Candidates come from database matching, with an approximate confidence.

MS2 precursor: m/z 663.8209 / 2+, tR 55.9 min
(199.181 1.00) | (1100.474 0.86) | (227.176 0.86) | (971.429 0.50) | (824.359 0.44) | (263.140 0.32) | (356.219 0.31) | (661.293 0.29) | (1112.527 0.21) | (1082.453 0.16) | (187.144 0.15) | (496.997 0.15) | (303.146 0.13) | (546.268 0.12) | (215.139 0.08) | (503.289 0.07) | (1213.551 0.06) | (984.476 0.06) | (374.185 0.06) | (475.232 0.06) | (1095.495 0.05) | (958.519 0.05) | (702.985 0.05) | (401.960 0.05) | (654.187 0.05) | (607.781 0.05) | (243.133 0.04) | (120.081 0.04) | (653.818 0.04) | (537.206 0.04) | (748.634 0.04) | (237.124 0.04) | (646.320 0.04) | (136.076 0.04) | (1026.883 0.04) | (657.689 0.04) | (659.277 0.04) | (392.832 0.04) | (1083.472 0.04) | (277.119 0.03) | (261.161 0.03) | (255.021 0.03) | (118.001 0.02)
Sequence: LLEFYDATAHF
Match confidence: very high, 99%
Molecular formula: C64H87N13O18
Matched intensity: 76%
Bonds covered: 9 of 10
Species: Homo sapiens
Order taken from the database: H10-F11
Peak identities:
- y2, 303.146
- y3, 374.185
- y4, 475.232
- y5, 546.268
- y6, 661.293
- y7, 824.359
- y8, 971.429
- y9, 1100.474
- y10, 1213.551
- b2, 227.176
- b3, 356.219
- b4, 503.289
- y9-H2O, 1082.453
- a2, 199.181
- internal LE-CO, 215.139
- internal LE, 243.133
- internal EF, 277.119
- immonium F, 120.081
- immonium Y, 136.076

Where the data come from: Origin (species): Homo sapiens. Acquired with HCD fragmentation.